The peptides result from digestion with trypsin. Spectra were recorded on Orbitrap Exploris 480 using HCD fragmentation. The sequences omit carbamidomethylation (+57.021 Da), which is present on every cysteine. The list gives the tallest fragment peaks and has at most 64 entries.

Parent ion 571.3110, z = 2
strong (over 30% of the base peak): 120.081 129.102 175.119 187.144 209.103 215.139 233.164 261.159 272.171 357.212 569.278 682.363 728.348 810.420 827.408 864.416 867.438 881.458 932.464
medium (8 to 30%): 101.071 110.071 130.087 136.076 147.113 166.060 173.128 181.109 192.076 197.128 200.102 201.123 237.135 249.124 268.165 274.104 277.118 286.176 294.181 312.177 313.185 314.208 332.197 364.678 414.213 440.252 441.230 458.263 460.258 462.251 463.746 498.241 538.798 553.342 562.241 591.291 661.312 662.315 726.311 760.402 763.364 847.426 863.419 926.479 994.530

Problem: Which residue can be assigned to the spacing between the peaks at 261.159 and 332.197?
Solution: With a residue mass of 71.037, alanine (A) matches the gap of 71.038.

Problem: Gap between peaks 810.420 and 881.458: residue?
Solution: A difference of 71.038 is observed; it matches alanine (A), residue mass 71.037.

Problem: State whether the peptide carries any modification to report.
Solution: None to report.

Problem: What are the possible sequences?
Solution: FLAQLAGEHR
Chance of being right: 99%

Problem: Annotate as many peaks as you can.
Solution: [(175.119, "y1+"), (312.177, "y2+"), (498.241, "y4+"), (569.278, "y5+"), (682.363, "y6+"), (810.420, "y7+"), (881.458, "y8+"), (441.230, "y8++"), (261.159, "b2+"), (332.197, "b3+"), (460.258, "b4+"), (233.164, "a2+"), (313.185, "LAQ internal"), (101.071, "imm. Q"), (110.071, "imm. H"), (120.081, "imm. F")]
Further peaks fit a co-eluting peptide: TLVVHEVMGR (2+), giving b2+ 215.139, b3+ 314.208, y4+ 462.251, y5+ 591.291, y6+ 728.348